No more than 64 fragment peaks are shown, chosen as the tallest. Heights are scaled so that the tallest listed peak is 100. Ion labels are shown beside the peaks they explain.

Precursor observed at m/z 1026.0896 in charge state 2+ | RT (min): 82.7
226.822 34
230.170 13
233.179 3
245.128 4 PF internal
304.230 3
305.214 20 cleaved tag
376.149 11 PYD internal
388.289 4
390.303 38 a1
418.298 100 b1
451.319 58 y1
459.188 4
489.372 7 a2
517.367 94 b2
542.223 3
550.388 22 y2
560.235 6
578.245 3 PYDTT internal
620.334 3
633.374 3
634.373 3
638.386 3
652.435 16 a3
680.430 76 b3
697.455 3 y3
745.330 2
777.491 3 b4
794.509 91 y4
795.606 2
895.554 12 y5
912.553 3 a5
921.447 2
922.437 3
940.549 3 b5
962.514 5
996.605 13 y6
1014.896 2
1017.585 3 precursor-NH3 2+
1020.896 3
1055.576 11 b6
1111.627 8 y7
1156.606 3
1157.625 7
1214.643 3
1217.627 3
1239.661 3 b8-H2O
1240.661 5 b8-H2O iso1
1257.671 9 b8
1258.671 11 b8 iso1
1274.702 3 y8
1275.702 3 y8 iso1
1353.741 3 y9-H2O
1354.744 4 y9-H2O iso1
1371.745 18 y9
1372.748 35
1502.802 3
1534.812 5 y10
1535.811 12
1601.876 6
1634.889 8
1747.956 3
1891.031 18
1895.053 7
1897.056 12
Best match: (+304.21)-IVYPYDTTPFVK(+304.21) (prob. 99%)
Mods: a TMTpro tag on the N-terminus and a TMTpro tag on K12
Monoisotopic mass: 2050.1636 Da
Mass error: +0.5 ppm
Bonds covered: 11 of 11
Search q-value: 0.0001

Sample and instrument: The peptides come from proteins digested with trypsin. Spectra from Orbitrap Fusion Lumos.